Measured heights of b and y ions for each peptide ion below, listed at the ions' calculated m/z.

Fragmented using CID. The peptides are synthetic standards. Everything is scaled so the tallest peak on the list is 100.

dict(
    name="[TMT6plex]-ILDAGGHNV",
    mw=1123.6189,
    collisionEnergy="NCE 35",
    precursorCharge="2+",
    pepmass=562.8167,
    msms=[(232.1292, 2, "y2"), (343.2543, 2, "b1"), (369.1881, 3, "y3"), (447.2558, 35, "b7^2"), (483.2310, 2, "y5"), (504.2772, 100, "b8^2"), (554.2681, 62, "y6"), (571.3653, 27, "b3"), (642.4024, 3, "b4"), (699.4238, 2, "b5"), (756.4453, 13, "b6"), (782.3792, 1, "y8"), (893.5042, 7, "b7")]
)

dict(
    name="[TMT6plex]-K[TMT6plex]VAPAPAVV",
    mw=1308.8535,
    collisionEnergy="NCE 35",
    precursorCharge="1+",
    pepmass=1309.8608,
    msms=[(553.3344, 2, "y6"), (587.4281, 53, "b1"), (624.3715, 2, "y7"), (686.4965, 55, "b2"), (757.5336, 100, "b3"), (854.5864, 7, "b4"), (925.6235, 85, "b5"), (1022.6763, 1, "b6"), (1093.7134, 36, "b7"), (1192.7819, 76, "b8")]
)

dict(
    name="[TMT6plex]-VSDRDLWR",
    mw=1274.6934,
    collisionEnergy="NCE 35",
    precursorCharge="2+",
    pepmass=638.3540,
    msms=[(329.2386, 4, "b1"), (344.2030, 2, "b4^2"), (361.1983, 4, "y2"), (373.2088, 4, "y5^2"), (401.7165, 6, "b5^2"), (416.2707, 2, "b2"), (430.7223, 1, "y6^2"), (458.2585, 4, "b6^2"), (474.2823, 100, "y3"), (531.2976, 82, "b3"), (551.2982, 29, "b7^2"), (589.3093, 28, "y4"), (687.3987, 12, "b4"), (745.4104, 45, "y5"), (802.4257, 79, "b5"), (860.4373, 2, "y6"), (915.5097, 3, "b6"), (947.4694, 2, "y7"), (1101.5890, 23, "b7")]
)

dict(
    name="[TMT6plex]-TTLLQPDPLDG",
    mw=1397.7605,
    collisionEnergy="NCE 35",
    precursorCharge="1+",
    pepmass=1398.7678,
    msms=[(432.2656, 5, "b2"), (545.3496, 18, "b3"), (613.2828, 4, "y6"), (658.4337, 30, "b4"), (741.3414, 1, "y7"), (786.4922, 98, "b5"), (883.5450, 2, "b6"), (998.5720, 100, "b7"), (1068.5571, 1, "y10"), (1095.6248, 4, "b8"), (1208.7089, 12, "b9"), (1323.7357, 88, "b10")]
)

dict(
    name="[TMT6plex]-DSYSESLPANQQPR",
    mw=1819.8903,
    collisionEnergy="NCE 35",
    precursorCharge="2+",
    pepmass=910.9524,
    msms=[(272.1717, 3, "y2"), (345.1971, 22, "b1"), (400.2303, 3, "y3"), (432.2292, 10, "b2"), (528.2889, 2, "y4"), (595.2925, 11, "b3"), (642.3318, 7, "y5"), (682.3245, 14, "b4"), (713.3689, 6, "y6"), (738.8575, 3, "y13^2"), (810.4217, 100, "y7"), (811.3671, 73, "b5"), (898.3992, 22, "b6"), (923.5057, 16, "y8"), (1010.5378, 51, "y9"), (1011.4832, 69, "b7"), (1108.5360, 3, "b8"), (1139.5803, 11, "y10"), (1179.5731, 7, "b9"), (1226.6124, 22, "y11"), (1293.6160, 4, "b10"), (1389.6757, 11, "y12"), (1421.6746, 5, "b11"), (1476.7078, 37, "y13"), (1549.7332, 7, "b12"), (1646.7859, 5, "b13")]
)

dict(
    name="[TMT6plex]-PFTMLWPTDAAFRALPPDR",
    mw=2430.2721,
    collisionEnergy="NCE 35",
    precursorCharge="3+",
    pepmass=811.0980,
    msms=[(290.1459, 1, "y2"), (327.2230, 2, "b1"), (387.1987, 1, "y3"), (412.7405, 3, "y7^2"), (474.2914, 7, "b2"), (484.2514, 15, "y4"), (486.2747, 3, "y8^2"), (521.7933, 4, "y9^2"), (557.3118, 79, "y10^2"), (575.3391, 19, "b3"), (597.3355, 5, "y5"), (614.8253, 5, "y11^2"), (665.3491, 5, "y12^2"), (668.3726, 12, "y6"), (706.3796, 18, "b4"), (713.8755, 17, "y13^2"), (819.4636, 21, "b5"), (824.4737, 3, "y7"), (863.4572, 11, "y15^2"), (882.4607, 10, "b13^2"), (917.9792, 9, "b14^2"), (928.9774, 9, "y16^2"), (974.5212, 41, "b15^2"), (979.5013, 16, "y17^2"), (1005.5429, 26, "b6"), (1023.0477, 4, "b16^2"), (1042.5792, 1, "y9"), (1053.0355, 4, "y18^2"), (1071.5740, 1, "b17^2"), (1102.5957, 11, "b7"), (1113.6163, 4, "y10"), (1129.0875, 100, "b18^2"), (1203.6433, 1, "b8"), (1318.6703, 17, "b9")]
)

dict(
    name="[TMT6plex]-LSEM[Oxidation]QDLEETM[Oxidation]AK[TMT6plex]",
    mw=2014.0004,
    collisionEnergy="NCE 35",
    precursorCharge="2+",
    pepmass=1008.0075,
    msms=[(376.2757, 33, "y1"), (559.3289, 33, "b3"), (949.4498, 100, "b6"), (1066.5652, 67, "y7")]
)

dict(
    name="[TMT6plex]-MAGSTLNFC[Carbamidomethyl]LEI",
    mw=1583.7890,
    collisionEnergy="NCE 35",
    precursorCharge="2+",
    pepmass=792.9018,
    msms=[(261.1445, 10, "y2"), (361.2107, 10, "b1"), (432.2478, 5, "b2"), (489.2693, 5, "b3"), (534.2592, 25, "y4"), (576.3013, 10, "b4"), (677.3490, 45, "b5"), (681.3276, 60, "y5"), (904.4760, 100, "b7"), (908.4546, 10, "y7"), (1009.5023, 5, "y8"), (1051.5444, 60, "b8"), (1211.5751, 25, "b9"), (1324.6591, 80, "b10")]
)

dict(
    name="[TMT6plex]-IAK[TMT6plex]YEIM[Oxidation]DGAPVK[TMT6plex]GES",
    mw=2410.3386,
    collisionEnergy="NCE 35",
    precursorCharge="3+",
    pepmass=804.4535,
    msms=[(343.2543, 4, "b1"), (423.2502, 13, "y6^2"), (467.8099, 4, "b4^2"), (532.3312, 39, "b5^2"), (588.8733, 26, "b6^2"), (649.3718, 9, "y4"), (662.3910, 13, "b7^2"), (719.9044, 83, "b8^2"), (748.4402, 43, "y5"), (783.9337, 100, "b10^2"), (845.4930, 61, "y6"), (916.5301, 4, "y7"), (973.5516, 65, "y8"), (1035.0531, 9, "y15^2"), (1088.5785, 13, "y9")]
)

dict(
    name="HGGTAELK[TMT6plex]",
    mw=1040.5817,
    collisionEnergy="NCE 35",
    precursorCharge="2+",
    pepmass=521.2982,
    msms=[(195.0876, 17, "b2"), (212.6006, 1, "b5^2"), (252.1091, 3, "b3"), (345.2234, 1, "y4^2"), (353.1568, 6, "b4"), (376.2757, 23, "y1"), (395.7472, 2, "y5^2"), (424.1939, 8, "b5"), (452.7687, 4, "y7^2"), (489.3598, 100, "y2"), (553.2365, 11, "b6"), (618.4024, 17, "y3"), (666.3206, 9, "b7"), (689.4395, 16, "y4"), (790.4872, 8, "y5"), (847.5087, 31, "y6"), (904.5301, 17, "y7")]
)

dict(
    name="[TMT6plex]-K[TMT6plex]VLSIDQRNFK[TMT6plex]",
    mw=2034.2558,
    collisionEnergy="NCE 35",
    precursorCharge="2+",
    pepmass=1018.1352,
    msms=[(376.2757, 3, "y1"), (523.3442, 2, "y2"), (587.4281, 11, "b1"), (637.3871, 4, "y3"), (686.4965, 12, "b2"), (756.9667, 3, "b9^2"), (793.4882, 2, "y4"), (799.5806, 13, "b3"), (830.5010, 4, "b10^2"), (886.6126, 20, "b4"), (921.5468, 99, "y5"), (999.6967, 20, "b5"), (1036.5737, 3, "y6"), (1114.7236, 100, "b6"), (1149.6577, 1, "y7"), (1236.6898, 7, "y8"), (1242.7822, 2, "b7"), (1349.7739, 7, "y9"), (1448.8423, 7, "y10"), (1512.9263, 1, "b9")]
)

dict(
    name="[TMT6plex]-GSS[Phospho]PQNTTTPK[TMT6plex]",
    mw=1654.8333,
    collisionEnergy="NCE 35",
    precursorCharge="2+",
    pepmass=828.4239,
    msms=[(287.1917, 3, "b1"), (374.2237, 3, "b2"), (376.2757, 10, "y1"), (445.7609, 1, "y6^2"), (473.3285, 55, "y2"), (541.2220, 9, "b3"), (558.3165, 1, "y8^2"), (574.3762, 10, "y3"), (638.2748, 2, "b4"), (641.8157, 2, "y9^2"), (675.4238, 10, "y4"), (685.3317, 2, "y10^2"), (766.3334, 17, "b5"), (776.4716, 12, "y5"), (880.3763, 7, "b6"), (890.5145, 7, "y6"), (1018.5731, 1, "y7"), (1115.6259, 100, "y8"), (1183.5194, 2, "b9"), (1282.6241, 1, "y9")]
)

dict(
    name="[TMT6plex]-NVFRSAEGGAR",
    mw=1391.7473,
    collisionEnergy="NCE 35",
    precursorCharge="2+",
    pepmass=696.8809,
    msms=[(246.1561, 1, "y2"), (303.1775, 2, "y3"), (344.2131, 20, "b1"), (360.1990, 87, "y4"), (402.2096, 2, "y8^2"), (417.2452, 2, "b5^2"), (443.2816, 14, "b2"), (452.7637, 7, "b6^2"), (475.7438, 5, "y9^2"), (489.2416, 4, "y5"), (517.2850, 20, "b7^2"), (525.2780, 12, "y10^2"), (545.7958, 8, "b8^2"), (560.2787, 14, "y6"), (574.3065, 18, "b9^2"), (590.3500, 17, "b3"), (609.8251, 43, "b10^2"), (647.3107, 51, "y7"), (746.4510, 14, "b4"), (803.4119, 10, "y8"), (833.4831, 4, "b5"), (904.5202, 10, "b6"), (950.4802, 6, "y9"), (1033.5629, 100, "b7"), (1049.5487, 12, "y10"), (1090.5842, 6, "b8"), (1147.6057, 8, "b9"), (1218.6428, 40, "b10")]
)